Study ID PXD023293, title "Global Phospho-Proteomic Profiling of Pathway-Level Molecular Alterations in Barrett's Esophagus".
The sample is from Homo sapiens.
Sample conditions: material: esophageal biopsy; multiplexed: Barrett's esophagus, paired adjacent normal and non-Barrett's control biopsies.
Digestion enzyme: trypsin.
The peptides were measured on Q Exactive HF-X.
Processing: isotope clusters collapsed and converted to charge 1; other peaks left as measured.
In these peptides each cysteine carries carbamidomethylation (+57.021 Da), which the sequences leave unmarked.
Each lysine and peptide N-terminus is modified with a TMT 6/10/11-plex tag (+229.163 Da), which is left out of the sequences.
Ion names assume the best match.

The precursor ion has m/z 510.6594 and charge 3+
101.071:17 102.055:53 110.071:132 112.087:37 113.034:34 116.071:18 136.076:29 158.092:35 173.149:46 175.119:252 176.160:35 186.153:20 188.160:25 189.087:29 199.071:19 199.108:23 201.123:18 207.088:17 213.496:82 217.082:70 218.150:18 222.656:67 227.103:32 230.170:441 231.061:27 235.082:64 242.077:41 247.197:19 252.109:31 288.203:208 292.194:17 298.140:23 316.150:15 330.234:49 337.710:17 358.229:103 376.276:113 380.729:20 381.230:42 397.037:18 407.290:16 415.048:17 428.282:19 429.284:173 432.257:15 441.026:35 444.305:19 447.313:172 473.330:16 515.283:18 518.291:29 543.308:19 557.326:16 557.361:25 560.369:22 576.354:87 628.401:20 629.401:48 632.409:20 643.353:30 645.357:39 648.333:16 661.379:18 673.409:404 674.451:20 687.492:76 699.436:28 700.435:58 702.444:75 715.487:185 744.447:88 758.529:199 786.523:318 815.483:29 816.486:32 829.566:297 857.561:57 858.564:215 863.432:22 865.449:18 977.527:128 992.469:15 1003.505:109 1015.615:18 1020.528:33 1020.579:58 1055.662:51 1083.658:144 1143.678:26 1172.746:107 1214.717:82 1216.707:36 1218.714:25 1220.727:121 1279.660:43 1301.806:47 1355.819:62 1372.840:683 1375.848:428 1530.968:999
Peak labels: 376.28 is y1 +K | 447.31 is y2 +A | 576.35 is y3 +E | 673.41 is y4 +P | 744.45 is y5 +A | 815.48 is y6 +A | 1172.75 is y7 +K | 358.23 is b1 +Q | 715.49 is b2 +K | 786.52 is b3 +A | 857.56 is b4 +A | 429.28 is b4(2+) | 1083.66 is b6 +PE | 330.23 is a1 | 687.49 is a2 | 758.53 is a3 | 829.57 is a4 | 1055.66 is a6 | 298.14 is int APE | 101.07 is imm. Q | 102.06 is imm. E | 230.17 is cleaved tag
Assignment: QKAAPEAK [very high]
PTMs: only the fixed ones | Chemical formula: C60[13C]12H123N14[15N]3O18 | Error: +1.2 ppm | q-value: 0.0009 | Residues the ladder does not order: none